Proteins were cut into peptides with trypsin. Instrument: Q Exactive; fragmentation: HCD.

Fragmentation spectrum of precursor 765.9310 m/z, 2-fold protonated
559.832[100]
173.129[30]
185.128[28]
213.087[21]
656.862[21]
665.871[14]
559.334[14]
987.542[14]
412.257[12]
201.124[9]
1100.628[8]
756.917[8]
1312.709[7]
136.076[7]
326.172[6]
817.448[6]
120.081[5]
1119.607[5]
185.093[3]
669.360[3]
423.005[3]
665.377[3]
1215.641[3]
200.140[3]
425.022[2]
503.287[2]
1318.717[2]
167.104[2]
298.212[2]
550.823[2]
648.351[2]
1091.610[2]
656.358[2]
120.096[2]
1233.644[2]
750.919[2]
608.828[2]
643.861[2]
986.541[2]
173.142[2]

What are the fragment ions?
m/z 185.128: y1
m/z 298.212: y2
m/z 412.257: y3
m/z 669.360: y5
m/z 503.287: y8++
m/z 559.832: y9++
m/z 665.871: y11++
m/z 201.124: b2
m/z 1119.607: b10
m/z 1233.644: b11
m/z 817.448: y6-H2O
m/z 550.823: y9-H2O++
m/z 608.828: y10-NH3++
m/z 656.862: y11-H2O++
m/z 1215.641: b11-H2O
m/z 173.129: a2
m/z 1091.610: a10
m/z 756.917: p-H2O++
m/z 185.093: internal-PD-CO
m/z 213.087: internal-PD
m/z 326.172: internal-LPD

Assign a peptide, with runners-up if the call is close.
SLPDLGLR(+10)QENIR(+10)
Estimated probability: 0.99
Other contenders: none in contention

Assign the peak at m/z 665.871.
At m/z 665.871: y11++, corresponding to the last 11 residues (PDLGLRQENIR), charge 2+.

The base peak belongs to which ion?
m/z 559.832, ion y9++, the last 9 residues (LGLRQENIR), charge 2+.